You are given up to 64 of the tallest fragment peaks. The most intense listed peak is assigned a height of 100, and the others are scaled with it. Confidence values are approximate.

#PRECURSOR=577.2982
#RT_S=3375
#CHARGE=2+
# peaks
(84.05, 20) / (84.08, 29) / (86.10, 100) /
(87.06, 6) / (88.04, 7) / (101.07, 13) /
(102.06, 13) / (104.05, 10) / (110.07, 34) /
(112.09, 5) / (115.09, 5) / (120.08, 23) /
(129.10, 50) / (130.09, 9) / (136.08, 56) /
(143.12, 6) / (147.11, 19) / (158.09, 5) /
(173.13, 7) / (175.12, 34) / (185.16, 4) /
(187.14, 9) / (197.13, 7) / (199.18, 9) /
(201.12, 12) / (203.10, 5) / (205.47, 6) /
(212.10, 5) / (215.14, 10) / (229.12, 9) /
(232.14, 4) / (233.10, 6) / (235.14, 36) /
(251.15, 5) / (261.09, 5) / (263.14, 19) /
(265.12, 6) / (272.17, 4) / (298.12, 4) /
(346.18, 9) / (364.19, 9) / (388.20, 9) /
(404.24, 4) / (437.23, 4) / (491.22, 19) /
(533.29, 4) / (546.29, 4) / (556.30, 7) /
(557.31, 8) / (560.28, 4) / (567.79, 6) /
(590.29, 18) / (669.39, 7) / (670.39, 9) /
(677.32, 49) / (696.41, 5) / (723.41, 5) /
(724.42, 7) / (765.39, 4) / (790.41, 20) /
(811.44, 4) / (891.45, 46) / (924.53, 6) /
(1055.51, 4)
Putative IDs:
1) VYTLSVSGD[Carbamidomethyl]R - more likely than not, 70%
Measured neutral mass: 1152.582 Da
Labelled peaks: y1 (175.12); y4 (491.22); y5 (590.29); y6 (677.32); y7 (790.41); y8 (891.45); b2 (263.14); b3 (364.19); y1-NH3 (158.09); y8-H2O^2+ (437.23); b3-H2O (346.18); b5-H2O (546.29); a2 (235.14); internal-LS-CO (173.13); internal-TL-CO (187.14); internal-TL-H2O (197.13); internal-LS (201.12); internal-TL (215.14); internal-YT (265.12); immonium L/I (86.10); immonium R-NH3 (112.09); immonium Y (136.08)

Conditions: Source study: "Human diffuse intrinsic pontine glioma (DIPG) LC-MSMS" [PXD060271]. In terms of species, the sample is from Homo sapiens. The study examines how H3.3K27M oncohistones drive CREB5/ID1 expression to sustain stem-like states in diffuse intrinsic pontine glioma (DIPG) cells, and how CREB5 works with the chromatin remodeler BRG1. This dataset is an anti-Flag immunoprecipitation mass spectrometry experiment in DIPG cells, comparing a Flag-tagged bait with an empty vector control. The sample: material: cells; extract: anti-Flag immunoprecipitation. Proteolytic enzyme: trypsin. Recorded with HCD fragmentation (instrument: Q Exactive HF).